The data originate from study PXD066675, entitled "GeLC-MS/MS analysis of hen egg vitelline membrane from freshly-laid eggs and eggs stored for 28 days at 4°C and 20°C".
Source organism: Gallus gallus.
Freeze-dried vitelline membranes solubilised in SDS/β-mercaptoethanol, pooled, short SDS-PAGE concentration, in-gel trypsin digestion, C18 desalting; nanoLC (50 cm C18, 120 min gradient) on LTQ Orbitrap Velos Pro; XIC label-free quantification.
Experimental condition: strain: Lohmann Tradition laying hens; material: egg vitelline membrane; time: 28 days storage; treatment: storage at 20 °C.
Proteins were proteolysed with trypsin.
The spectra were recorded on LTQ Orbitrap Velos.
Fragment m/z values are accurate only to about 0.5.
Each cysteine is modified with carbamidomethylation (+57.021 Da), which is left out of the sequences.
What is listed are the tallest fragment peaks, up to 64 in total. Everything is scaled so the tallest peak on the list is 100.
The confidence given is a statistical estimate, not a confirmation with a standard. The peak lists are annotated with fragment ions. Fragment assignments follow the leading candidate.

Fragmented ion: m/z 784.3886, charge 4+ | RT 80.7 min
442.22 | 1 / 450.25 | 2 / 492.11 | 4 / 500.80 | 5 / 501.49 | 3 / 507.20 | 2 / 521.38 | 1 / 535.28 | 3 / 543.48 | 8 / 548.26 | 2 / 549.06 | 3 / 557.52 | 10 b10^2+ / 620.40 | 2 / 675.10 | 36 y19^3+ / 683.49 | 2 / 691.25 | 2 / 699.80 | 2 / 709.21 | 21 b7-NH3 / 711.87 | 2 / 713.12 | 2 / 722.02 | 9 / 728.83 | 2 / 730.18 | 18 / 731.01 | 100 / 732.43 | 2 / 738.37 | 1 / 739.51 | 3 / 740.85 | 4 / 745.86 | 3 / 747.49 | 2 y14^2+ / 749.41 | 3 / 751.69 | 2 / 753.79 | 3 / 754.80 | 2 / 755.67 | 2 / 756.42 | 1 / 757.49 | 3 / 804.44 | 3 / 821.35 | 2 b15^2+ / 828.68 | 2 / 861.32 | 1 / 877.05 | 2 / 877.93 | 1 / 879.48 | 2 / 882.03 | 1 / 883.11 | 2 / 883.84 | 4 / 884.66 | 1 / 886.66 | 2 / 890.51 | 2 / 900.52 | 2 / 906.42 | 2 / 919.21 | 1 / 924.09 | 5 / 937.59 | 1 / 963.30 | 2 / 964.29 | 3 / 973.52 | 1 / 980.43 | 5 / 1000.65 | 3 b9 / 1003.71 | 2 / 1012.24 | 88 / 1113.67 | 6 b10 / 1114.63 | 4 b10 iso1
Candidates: {"TPGSRNLCNIPCSALLSSDITASVNCAKK": 0.90}
PTMs: only the fixed ones | Monoisotopic mass: 3133.5318 Da | Intensity explained: 20% | Protein match: Lysozyme C (LYZ, P00698) | Protein positions: 87-115 | Protein's organism: Gallus gallus | Observed mass: 3133.525 Da | Residues whose order the peaks leave open: T1-N9, P11-L15, L16-K29